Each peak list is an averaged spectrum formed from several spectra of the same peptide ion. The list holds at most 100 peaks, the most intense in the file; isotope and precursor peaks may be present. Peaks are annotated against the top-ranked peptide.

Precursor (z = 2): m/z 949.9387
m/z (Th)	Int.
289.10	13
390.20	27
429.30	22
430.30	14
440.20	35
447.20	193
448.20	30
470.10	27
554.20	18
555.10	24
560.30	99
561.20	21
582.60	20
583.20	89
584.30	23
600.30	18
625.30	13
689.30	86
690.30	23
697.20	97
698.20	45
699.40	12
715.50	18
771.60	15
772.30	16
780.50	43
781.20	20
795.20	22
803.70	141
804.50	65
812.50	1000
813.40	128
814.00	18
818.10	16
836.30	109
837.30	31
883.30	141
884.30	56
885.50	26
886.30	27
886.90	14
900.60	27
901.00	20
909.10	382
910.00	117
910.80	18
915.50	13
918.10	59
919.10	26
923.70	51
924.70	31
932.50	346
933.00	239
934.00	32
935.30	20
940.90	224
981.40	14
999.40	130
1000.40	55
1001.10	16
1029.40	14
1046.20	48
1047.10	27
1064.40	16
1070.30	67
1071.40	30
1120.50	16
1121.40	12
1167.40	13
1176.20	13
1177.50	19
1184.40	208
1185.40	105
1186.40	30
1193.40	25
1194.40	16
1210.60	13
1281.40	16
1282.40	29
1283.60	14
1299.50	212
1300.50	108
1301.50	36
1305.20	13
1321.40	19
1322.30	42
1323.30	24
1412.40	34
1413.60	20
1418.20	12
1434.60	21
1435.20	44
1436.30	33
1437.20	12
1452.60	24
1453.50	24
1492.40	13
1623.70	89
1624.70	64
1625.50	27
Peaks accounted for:
812.50  y14(2+)
940.90  prec-H2O(2+)
1299.50  y11
1184.40  y10
447.20  y4
883.30  b8-NH3
999.40  y8
836.30  y7
1300.50  y11 isotope
1185.40  y10 isotope
560.30  y5
697.20  b6-H2O
583.20  b5-NH3
1623.70  y14
689.30  y6
1070.30  y9
1624.70  y14 isotope
884.30  b8-NH3 isotope
1000.40  y8 isotope
837.30  y7 isotope
448.20  y4 isotope
1071.40  y9 isotope
1282.40  y11-NH3
390.20  y3
470.10  b4-NH3
1193.40  b10-NH3
1453.50  b12 isotope
1452.60  b12
584.30  b5-NH3 isotope
690.30  y6 isotope
1434.60  b12-H2O
561.20  y5 isotope
1194.40  b10-NH3 isotope
1283.60  y11-NH3 isotope
289.10  y2
Candidate peptides:
- QFPNIDNAYM(+15.99)ELGTNR 99%
Molecular formula: C81H123N23O28S
Calculated monoisotopic mass: 1897.8629 Da
Explained intensity: 56%
Bonds covered: 11 of 15
Organism: Escherichia coli
Stretches of unproven order: Q1-F2, P3-I5, N15-R16

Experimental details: The sample derives from Escherichia coli. Ion dissociation was performed by CID. Fragments were measured at unit resolution, so match them within 0.5 m/z.